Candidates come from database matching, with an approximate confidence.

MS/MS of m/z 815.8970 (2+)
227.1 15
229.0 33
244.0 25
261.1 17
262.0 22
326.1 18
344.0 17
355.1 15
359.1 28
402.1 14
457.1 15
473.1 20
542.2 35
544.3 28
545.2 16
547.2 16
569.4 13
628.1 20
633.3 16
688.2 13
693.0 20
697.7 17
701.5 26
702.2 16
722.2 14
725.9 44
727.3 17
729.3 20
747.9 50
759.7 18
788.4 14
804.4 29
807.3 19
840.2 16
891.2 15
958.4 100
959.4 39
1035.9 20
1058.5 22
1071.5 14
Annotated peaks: 262.0 [y2], 633.3 [y6], 747.9 [y7], 958.4 [y9], 1071.5 [y10], 244.0 [y2-H2O], 542.2 [b5-H2O], 959.4 [y9 iso1]
Candidate peptides:
1) QAMNDLPIDQATASR - 90%
Mods: none
Molecular formula: C66H111N21O25S
Monoisotopic mass: 1629.7781 Da
Precursor error: +0.8 ppm
Matched intensity: 33%
Cleavages seen: 5 of 14
Taxon: Trichodesmium erythraeum
Residues the ladder does not order: Q1-D5, P7-I8, Q10-A13, S14-R15

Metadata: The sample was sourced from Trichodesmium erythraeum IMS101. Conditions of this sample: strain: IMS101. The protease here was trypsin. For these measurements the instrument was Orbitrap Fusion. Fragment masses are of low resolution, good to about 0.5 m/z.